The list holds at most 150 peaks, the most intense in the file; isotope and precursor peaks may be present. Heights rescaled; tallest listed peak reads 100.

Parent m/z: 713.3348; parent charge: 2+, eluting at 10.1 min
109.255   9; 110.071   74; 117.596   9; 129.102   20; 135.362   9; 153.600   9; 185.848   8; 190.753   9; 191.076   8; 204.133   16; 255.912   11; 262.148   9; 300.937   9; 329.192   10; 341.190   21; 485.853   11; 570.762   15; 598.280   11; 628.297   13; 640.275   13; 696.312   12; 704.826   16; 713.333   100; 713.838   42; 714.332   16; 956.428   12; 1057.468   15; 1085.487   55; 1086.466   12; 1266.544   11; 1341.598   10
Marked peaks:
mz,ion
204.133,y2 +GK
341.190,y3 +H
598.280,y6 +AGE
570.762,y11^2
628.297,b6
956.428,b10
1085.487,b11 +E
640.275,b13^2 +HG
129.102,y1-H2O
704.826,parent-NH3^2
713.333,parent^2
110.071,Imm-H
713.838,parent^2 iso1
Putative IDs:
#1 GLDRADEAAGEHGK (0.90)
Mods: none; Elemental formula: C57H92N20O23; Calculated mass: 1424.6644 Da; Matched intensity: 69%; Bonds covered: 7 of 13; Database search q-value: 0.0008; Protein's organism: Nitrospira moscoviensis; Observed mass: 1424.655 Da; Order taken from the database: G1-D3, R4-D6, E7-A8, A9-G10

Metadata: This sample is of Nitrospira moscoviensis origin. Conditions of this sample: run type: fraction series; strain: M-1; genome: NZ_CP011801.1; material: cells; medium: NOB mineral salts medium with nitrite; setting: membrane bioreactor, steady state; extract: soluble protein fraction, high pH reversed-phase fractionated; fraction: high pH fraction 1. Cleaved with trypsin. Data were collected on Q Exactive.